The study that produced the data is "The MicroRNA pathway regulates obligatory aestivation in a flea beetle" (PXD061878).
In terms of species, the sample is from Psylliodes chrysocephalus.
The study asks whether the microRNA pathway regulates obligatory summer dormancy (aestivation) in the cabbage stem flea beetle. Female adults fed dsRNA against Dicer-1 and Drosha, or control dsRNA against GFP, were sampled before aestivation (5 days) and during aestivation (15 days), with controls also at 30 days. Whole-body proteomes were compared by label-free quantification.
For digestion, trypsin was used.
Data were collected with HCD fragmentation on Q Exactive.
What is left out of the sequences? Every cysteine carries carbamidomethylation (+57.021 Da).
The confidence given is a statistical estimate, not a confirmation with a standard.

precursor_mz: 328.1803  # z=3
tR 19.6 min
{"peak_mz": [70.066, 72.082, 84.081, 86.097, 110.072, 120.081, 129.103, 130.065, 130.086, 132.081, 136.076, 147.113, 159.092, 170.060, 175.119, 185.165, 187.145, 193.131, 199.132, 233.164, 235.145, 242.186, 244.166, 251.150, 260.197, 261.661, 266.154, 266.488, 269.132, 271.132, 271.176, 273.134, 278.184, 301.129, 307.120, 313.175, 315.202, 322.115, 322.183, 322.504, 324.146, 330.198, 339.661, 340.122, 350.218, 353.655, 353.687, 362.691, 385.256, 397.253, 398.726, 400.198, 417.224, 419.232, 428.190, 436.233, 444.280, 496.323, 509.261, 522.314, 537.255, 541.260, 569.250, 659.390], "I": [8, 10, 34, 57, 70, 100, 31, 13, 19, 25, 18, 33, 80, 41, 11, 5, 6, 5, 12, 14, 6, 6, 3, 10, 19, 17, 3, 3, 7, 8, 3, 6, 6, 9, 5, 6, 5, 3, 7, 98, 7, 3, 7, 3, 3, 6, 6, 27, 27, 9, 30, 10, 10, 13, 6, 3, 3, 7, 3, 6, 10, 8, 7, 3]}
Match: WHYVHLK
Confidence: 99%
Formula: C49H67N13O9
Explained intensity: 57%
Protein: Inorganic pyrophosphatase (PSYICH_LOCUS2874, A0A9P0CJ13)
Taxon: Psylliodes chrysocephalus
Neutral mass: 981.519 Da
Explained peaks:
imm(V) 72.082
imm(K-NH3) 84.081
imm(L/I) 86.097
imm(H) 110.072
y1-H2O 129.103
y1-NH3 130.086
imm(Y) 136.076
y1 147.113
imm(W) 159.092
y3++ 199.132
y2-H2O 242.186
int. HL 251.150
y2 260.197
y6+++ 266.154
int. HY-CO 273.134
int. HY 301.129
precursor-NH3+++ 322.504
b2 324.146
y5++ 330.198
int. VHL 350.218
y3 397.253
y6++ 398.726
int. HYV 400.198
y4 496.323
int. HYVH 537.255
y5 659.390